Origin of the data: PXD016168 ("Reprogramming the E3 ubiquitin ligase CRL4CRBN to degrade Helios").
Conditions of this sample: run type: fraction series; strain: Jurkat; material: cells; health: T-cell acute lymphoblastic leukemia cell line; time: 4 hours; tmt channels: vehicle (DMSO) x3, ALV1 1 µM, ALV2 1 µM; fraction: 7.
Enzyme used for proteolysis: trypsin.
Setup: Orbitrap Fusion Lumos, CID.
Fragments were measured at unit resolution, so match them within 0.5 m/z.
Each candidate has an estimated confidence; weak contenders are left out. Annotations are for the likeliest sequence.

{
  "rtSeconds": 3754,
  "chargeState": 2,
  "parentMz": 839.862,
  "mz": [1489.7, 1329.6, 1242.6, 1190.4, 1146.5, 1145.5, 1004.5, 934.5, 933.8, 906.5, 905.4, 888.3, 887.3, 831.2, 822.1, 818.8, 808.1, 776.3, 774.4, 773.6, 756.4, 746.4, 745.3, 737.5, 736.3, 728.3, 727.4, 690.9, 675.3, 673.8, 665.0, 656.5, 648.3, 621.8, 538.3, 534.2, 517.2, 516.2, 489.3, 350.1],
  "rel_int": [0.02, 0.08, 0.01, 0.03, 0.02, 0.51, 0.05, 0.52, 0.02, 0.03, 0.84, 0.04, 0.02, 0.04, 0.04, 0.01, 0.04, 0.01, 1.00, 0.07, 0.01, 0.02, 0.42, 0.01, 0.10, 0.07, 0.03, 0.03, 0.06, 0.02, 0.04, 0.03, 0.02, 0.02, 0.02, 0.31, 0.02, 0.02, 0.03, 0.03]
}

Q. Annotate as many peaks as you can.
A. {"350.1": "y3", "489.3": "b3", "516.2": "y5-H2O", "517.2": "y5-NH3", "534.2": "y5", "675.3": "b4", "727.4": "y7-H2O", "728.3": "y7-NH3", "745.3": "y7", "756.4": "b5-H2O", "774.4": "b5", "887.3": "y8-H2O", "888.3": "y8-NH3", "905.4": "y8", "934.5": "b6", "1004.5": "y9", "1145.5": "b8", "1146.5": "b8 iso1", "1190.4": "y10", "1242.6": "b9", "1329.6": "b10", "1489.7": "b11"}

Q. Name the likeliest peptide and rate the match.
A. (+229.16)-SGDWVC(+57.02)PNPSC(+57.02)GN (confidence 99%)

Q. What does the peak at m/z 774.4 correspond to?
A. You are looking at b5 at m/z 774.4, which corresponds to the first 5 residues (SGDWV), charge 1+.

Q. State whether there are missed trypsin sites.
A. No missed sites.

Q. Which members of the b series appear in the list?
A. b3, b4, b5, b6, b8, b9, b10 and b11.

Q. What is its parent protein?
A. TATA-binding protein-associated factor 2N (TAF15, Q92804), residues 355 to 367.